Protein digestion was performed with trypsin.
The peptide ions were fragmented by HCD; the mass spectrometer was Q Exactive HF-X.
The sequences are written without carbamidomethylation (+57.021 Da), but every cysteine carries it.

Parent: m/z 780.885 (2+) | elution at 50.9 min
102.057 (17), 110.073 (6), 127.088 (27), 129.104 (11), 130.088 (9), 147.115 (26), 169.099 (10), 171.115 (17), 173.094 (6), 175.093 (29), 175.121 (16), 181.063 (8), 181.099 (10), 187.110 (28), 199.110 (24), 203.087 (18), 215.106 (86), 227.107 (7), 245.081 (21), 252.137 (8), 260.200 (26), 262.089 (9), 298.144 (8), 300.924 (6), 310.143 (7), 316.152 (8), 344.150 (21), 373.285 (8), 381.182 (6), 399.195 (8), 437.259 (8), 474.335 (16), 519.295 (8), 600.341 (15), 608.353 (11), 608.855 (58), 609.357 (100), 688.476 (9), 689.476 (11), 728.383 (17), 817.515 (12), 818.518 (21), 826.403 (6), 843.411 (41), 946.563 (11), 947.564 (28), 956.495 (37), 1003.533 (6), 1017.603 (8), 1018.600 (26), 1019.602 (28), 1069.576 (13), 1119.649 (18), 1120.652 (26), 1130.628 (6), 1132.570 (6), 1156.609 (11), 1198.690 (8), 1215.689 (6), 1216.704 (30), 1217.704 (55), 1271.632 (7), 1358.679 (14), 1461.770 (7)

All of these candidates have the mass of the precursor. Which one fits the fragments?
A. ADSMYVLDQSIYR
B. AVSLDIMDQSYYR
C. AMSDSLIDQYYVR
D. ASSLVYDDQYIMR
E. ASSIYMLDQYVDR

Result: C, AMSDSLIDQYYVR.

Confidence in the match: 99%
Assignments: a(2) (175.093) | y(1) (175.121) | b(2) (203.087) | y(3) (437.259) | y(5) (728.383) | y(6) (843.411) | y(7) (956.495) | y(8) (1069.576) | y(9) (1156.609) | y(10) (1271.632) | y(11) (1358.679)